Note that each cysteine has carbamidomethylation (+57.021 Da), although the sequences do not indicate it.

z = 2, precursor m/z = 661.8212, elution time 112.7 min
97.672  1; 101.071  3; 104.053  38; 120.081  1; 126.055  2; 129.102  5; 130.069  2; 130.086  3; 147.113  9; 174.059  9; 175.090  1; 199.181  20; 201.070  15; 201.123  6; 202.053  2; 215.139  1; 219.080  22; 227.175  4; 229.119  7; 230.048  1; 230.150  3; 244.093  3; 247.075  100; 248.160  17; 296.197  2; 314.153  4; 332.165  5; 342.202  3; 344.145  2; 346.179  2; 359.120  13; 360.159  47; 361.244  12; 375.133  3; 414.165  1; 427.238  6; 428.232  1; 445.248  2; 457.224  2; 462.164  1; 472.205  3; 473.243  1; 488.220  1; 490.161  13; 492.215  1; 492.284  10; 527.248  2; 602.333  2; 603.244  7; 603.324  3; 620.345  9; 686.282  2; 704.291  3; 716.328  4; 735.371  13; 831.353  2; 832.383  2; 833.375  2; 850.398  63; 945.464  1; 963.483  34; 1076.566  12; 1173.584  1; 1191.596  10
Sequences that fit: {"MDLIDDQMLTK": "99%"}
Chemical formula: C55H95N13O20S2
Precursor error: +1.6 ppm
Share of listed intensity explained: 87%
Cleavages seen: 10 of 10
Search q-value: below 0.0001
Protein match: Uncharacterized protein (LtaPh_3008400, A0A640KT07)
Organism: Leishmania tarentolae
Matched peaks: 147.113 = y1 +K | 248.160 = y2 +T | 361.244 = y3 +L | 492.284 = y4 +M | 620.345 = y5 +Q | 735.371 = y6 +D | 850.398 = y7 +D | 963.483 = y8 +I | 1076.566 = y9 +L | 1191.596 = y10 +D | 247.075 = b2 +MD | 360.159 = b3 +L | 473.243 = b4 +I | 831.353 = b7 +DDQ | 129.102 = y1-H2O | 130.086 = y1-NH3 | 230.150 = y2-H2O | 602.333 = y5-H2O | 832.383 = y7-H2O | 833.375 = y7-NH3 | 945.464 = y8-H2O | 1173.584 = y10-H2O | 219.080 = a2 | 332.165 = a3 | 445.248 = a4 | 199.181 = internal LI-CO | 201.123 = internal DL-CO | 215.139 = internal LT | 227.175 = internal LI | 229.119 = internal DL | 244.093 = internal DQ | 342.202 = internal DLI | 344.145 = internal IDD | 346.179 = internal MLT | 359.120 = internal DDQ | 375.133 = internal DQM | 472.205 = internal IDDQ | 488.220 = internal DQML | 490.161 = internal DDQM | 101.071 = immonium Q | 104.053 = immonium M

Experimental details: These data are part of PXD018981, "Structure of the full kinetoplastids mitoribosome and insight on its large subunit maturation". Organisms in this study: Leishmania tarentolae and Trypanosoma cruzi cruzi. Protein digestion was performed with trypsin. The instrument in this experiment was Q Exactive.